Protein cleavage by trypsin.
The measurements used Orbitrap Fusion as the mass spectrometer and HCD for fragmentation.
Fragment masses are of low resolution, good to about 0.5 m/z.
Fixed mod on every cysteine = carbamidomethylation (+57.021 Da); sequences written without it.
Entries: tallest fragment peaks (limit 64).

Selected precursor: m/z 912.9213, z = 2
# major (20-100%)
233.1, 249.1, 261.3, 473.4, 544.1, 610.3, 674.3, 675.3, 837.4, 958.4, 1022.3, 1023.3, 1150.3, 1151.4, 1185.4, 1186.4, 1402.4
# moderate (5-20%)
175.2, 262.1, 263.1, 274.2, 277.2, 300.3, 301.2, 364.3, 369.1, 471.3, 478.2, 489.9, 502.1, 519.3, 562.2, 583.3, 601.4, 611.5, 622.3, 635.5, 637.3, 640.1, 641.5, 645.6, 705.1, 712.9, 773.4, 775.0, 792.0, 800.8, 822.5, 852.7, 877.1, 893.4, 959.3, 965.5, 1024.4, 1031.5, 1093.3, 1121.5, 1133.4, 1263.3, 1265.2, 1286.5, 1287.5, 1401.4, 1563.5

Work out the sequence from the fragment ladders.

The precursor, m/z 912.9213 with charge state 2+, has neutral mass 1823.828 Da.

Reading the y ions from the C-terminus, with water plus a proton (19.018) as the start:
y1 175.2: +156.2 = R
y2 274.2: +99.0 = V
y4 478.2: +204.0 = a gap that fits F + G, or G + M(+15.99) (order open)
y6 674.3: +196.1 = a gap that fits P + V (order open)
y7 837.4: +163.1 = Y
y8 965.5: +128.1 = K/Q
y9 1022.3: +56.8 = G
y10 1185.4: +163.1 = Y
y11 1286.5: +101.1 = T
y12 1401.4: +114.9 = D
Difference between MH+ and the last y ion: 423.4 = a stretch of undetermined residues

From the N-terminus, the b series, with one proton (1.007) as its origin:
b2 277.2: +276.2 = a gap that fits E + F, or E + M(+15.99), or L/I + Y (order open)
b ion 640.1: +362.9 = a stretch of undetermined residues

Across the two ladders, b 277.2 to the complement of y 1401.4: 147.2 = a gap consistent with F, or M(+15.99)

Putting the steps together: <276.2><147.2>DTYG(K/Q)Y<196.1><204.0>VR. This is not a full sequence.

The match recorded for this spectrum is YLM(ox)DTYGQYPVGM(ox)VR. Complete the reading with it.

276.2: YL, 276.147 by calculation
147.2: M(ox), 147.035 by calculation
196.1: PV, 196.121 by calculation
204.0: GM(ox), 204.057 by calculation
Peptide mass: 1823.822 Da (calculated).

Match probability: 0.99
Assigned peaks: 175.2 = y1 | 249.1 = a2 | 274.2 = y2 | 277.2 = b2 | 478.2 = y4 | 622.3 = b5-H2O | 640.1 = b5 | 674.3 = y6 | 675.3 = y6 isotope | 775.0 = y13++ | 837.4 = y7 | 965.5 = y8 | 1022.3 = y9 | 1023.3 = y9 isotope | 1133.4 = b9-H2O | 1185.4 = y10 | 1186.4 = y10 isotope | 1286.5 = y11 | 1401.4 = y12